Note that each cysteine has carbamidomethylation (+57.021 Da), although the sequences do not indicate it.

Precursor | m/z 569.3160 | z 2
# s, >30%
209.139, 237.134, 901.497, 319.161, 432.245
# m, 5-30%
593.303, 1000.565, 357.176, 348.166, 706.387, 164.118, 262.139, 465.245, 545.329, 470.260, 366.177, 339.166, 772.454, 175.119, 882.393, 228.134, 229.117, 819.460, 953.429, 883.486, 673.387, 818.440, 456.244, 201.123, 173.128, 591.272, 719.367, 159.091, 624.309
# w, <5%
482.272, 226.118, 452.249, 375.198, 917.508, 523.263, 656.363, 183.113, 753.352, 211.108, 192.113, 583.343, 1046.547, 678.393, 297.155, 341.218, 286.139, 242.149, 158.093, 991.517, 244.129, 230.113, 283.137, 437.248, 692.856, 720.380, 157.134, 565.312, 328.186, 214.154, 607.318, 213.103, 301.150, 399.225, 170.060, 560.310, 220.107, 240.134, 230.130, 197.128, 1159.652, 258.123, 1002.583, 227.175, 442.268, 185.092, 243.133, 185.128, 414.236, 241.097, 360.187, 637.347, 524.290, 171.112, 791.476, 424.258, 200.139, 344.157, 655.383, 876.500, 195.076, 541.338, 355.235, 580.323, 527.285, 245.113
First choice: HVEVQILGDK (prob. 99%)
Molecular formula: C50H84N14O16 | Monoisotopic mass: 1136.6190 Da | Bond coverage: 9 of 9 | From protein: Pyruvate carboxylase (pyc, Q5LU87) | Location: 211-220 | Organism: Ruegeria pomeroyi | Stretches of unproven order: none
Annotation: a2+ = 209.139; b2+ = 237.134; y8+ = 901.497; y3+ = 319.161; y4+ = 432.245; b5+ = 593.303; y9+ = 1000.565; EVQ internal = 357.176; b3-H2O+ = 348.166; b6+ = 706.387; y2+ = 262.139; b4+ = 465.245; y5+ = 545.329; EVQI internal = 470.260; b3+ = 366.177; EVQ-H2O internal = 339.166; y7+ = 772.454; VQ internal = 228.134; VE internal = 229.117; y8-H2O+ = 883.486; y6+ = 673.387; VEVQ internal = 456.244; y6-NH3+ = 656.363; VE-H2O internal = 211.108; a6+ = 678.393; b5++ = 297.155; VQI internal = 341.218; LGD internal = 286.139; QI internal = 242.149; b9+ = 991.517; y2-H2O+ = 244.129; a4+ = 437.248; a5+ = 565.312; VEV internal = 328.186; QI-CO internal = 214.154; y3-H2O+ = 301.150; ILGD internal = 399.225; precursor-H2O++ = 560.310; IL internal = 227.175; y4-H2O+ = 414.236; LG internal = 171.112; VQ-CO internal = 200.139; b8+ = 876.500; QIL internal = 355.235; y2-NH3+ = 245.113
Likely interfering peptide: VTTQNLEVVKTDAER, 3+, precursor 568.30. Ions: y1+ = 175.119; b2+ = 201.123; y3+ = 375.198; y5+ = 591.272; y6+ = 719.367; y7+ = 818.440; y8+ = 917.508; y9+ = 1046.547

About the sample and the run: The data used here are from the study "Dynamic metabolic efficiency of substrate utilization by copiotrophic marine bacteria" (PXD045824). Species in the dataset: Alteromonas macleodii and Ruegeria pomeroyi DSS-3. Conditions of this sample: strain: DSS-3; material: cells; medium: acetate. Digested with trypsin. Run on Orbitrap Fusion.